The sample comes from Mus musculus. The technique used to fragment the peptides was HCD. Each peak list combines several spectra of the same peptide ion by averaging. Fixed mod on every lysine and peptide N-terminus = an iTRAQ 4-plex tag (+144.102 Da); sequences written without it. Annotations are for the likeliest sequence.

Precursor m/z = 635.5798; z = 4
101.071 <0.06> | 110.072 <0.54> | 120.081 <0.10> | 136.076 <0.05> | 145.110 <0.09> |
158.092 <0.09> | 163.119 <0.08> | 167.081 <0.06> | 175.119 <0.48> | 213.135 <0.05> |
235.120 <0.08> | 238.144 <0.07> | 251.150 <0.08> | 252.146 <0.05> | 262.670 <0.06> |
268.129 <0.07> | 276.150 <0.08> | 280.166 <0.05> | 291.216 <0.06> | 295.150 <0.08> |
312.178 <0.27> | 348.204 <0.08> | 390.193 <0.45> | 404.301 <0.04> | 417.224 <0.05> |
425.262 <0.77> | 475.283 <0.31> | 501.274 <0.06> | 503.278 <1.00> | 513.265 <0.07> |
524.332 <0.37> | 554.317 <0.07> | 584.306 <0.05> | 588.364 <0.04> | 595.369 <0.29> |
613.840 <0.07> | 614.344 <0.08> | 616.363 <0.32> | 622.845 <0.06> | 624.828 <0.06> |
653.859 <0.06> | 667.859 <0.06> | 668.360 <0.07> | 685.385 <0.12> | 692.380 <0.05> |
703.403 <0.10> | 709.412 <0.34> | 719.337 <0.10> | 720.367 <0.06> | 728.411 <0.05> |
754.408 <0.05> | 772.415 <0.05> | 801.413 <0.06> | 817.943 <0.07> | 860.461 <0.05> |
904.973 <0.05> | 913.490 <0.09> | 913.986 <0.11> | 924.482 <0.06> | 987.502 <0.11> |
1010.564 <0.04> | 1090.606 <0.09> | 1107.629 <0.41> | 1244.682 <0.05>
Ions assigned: y(1) +R at 175.12, y(2) +H at 312.18, y(3) +I at 425.26, y(3)^2 at 213.14, y(4) +V at 524.33, y(4)^2 at 262.67, y(5) +A at 595.37, y(6) +N at 709.41, y(10) at 1107.63, y(10)^2 at 554.32, y(11) +H at 1244.68, y(11)^2 at 622.85, b(1) +M at 276.15, b(2) +N at 390.19, b(3) +I at 503.28, b(4) +L at 616.36, y(1)-17 at 158.09, y(2)-17 at 295.15, y(6)-17 at 692.38, y(10)-17 at 1090.61, y(11)-18^2 at 613.84, y(17)-98^2 at 913.49, b(5)-18 at 685.39, b(6)-18 at 772.42, b(8)-98 at 987.50, b(11)-98^2 at 667.86, a(3) at 475.28, a(4) at 588.36, internal HP at 235.12, internal LH at 251.15, internal PLH at 348.20, internal PSTLN at 513.27, internal PSTLNA at 584.31, Q immonium at 101.07, H immonium at 110.07, tag ion at 145.11, y(11)-18^2 isotope at 614.34, b(11)-98^2 isotope at 668.36, y(17)-98^2 isotope at 913.99
Peptide matches:
1) MNILSSQS(+79.97)PLHPSTLNAVIHR 80%
2) MNILSS(+79.97)QSPLHPSTLNAVIHR 10%
Protein: Growth factor receptor-bound protein 10 (Grb10, Q60760)
Protein's organism: Mus musculus